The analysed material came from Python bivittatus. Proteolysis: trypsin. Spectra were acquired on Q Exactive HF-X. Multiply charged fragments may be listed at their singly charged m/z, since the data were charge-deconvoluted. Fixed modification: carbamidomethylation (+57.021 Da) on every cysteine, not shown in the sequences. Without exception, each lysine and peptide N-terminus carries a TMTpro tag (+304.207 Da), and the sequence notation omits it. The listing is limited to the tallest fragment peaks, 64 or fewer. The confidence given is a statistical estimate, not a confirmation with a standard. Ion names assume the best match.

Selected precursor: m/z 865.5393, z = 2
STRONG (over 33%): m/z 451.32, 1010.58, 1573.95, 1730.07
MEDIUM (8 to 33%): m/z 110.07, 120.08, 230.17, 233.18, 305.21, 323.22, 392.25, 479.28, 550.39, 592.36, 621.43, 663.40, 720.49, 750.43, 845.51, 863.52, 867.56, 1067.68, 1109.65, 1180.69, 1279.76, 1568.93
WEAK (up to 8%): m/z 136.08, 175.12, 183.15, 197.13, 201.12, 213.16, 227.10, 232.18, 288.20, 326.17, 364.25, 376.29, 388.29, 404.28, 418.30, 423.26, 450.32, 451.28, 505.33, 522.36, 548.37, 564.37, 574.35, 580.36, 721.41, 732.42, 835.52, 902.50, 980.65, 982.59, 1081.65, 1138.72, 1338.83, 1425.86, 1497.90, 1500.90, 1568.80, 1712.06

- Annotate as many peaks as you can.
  {"y1 +K": 451.32, "y2 +V": 550.39, "y3 +A": 621.43, "y4 +V": 720.49, "y5 +F": 867.56, "y6 +L": 980.65, "y7 +S": 1067.68, "y8 +A": 1138.72, "y10 +SL": 1338.83, "b1 +S": 392.25, "b2 +S": 479.28, "b3 +L": 592.36, "b4 +A": 663.40, "b5 +S": 750.43, "b6 +L": 863.52, "b7 +F": 1010.58, "b8 +V": 1109.65, "b9 +A": 1180.69, "b10 +V": 1279.76, "b3-H2O": 574.35, "b5-H2O": 732.42, "b6-H2O": 845.51, "a1": 364.25, "a2": 451.28, "a3": 564.37, "a6": 835.52, "a7": 982.59, "a8": 1081.65, "precursor": 1730.07, "internal SL": 201.12, "imm. F": 120.08, "whole tag": 305.21}

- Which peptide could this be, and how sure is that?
  SSLASLFVAVK (confidence 99%)

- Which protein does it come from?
  Serine/threonine-protein kinase MRCK beta (CDC42BPB, A0A9F3QT59), residues 1347 to 1357.

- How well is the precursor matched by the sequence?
  Calculated m/z 865.5390 implies an error of +0.3 ppm.